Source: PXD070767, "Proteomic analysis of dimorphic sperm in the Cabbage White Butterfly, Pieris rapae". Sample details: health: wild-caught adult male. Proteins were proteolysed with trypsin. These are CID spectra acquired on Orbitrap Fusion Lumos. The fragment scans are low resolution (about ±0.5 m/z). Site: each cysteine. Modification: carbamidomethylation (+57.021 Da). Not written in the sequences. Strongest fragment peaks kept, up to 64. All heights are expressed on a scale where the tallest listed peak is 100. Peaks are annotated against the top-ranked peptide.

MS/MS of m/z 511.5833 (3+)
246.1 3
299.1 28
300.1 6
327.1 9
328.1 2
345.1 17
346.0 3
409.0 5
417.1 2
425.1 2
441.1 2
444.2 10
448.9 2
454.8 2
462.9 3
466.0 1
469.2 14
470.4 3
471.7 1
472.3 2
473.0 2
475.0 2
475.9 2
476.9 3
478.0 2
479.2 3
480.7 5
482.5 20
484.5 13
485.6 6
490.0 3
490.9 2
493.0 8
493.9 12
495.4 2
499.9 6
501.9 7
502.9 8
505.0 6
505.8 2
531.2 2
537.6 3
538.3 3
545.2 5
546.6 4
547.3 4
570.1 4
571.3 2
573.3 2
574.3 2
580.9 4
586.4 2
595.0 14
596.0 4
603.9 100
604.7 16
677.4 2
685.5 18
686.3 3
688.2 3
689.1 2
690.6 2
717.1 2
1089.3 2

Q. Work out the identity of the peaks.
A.
y2 246.1
a2 299.1
b2 327.1
y3 345.1
y7²⁺ 409.0
b3 441.1
y4 444.2
b7²⁺ 480.7
y8²⁺ 482.5
b8²⁺ 545.2
b4 570.1
b4 iso1 571.3
b9²⁺ or y10-H2O²⁺ 595.0
y10²⁺ 603.9
y11²⁺ 685.5
y6 688.2
b8 1089.3

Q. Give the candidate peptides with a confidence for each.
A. YYNEFKDEVVAR [secure, 99%]

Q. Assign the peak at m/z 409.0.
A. m/z 409.0 is identified as y7²⁺, representing the last 7 residues (KDEVVAR), charge 2+.

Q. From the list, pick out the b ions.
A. b2, b3, b4, b7 and b8.

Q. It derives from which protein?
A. Uncharacterized protein (PIBRA_LOCUS4235, A0A9P0T6T1, Pieris brassicae), residues 209 to 220.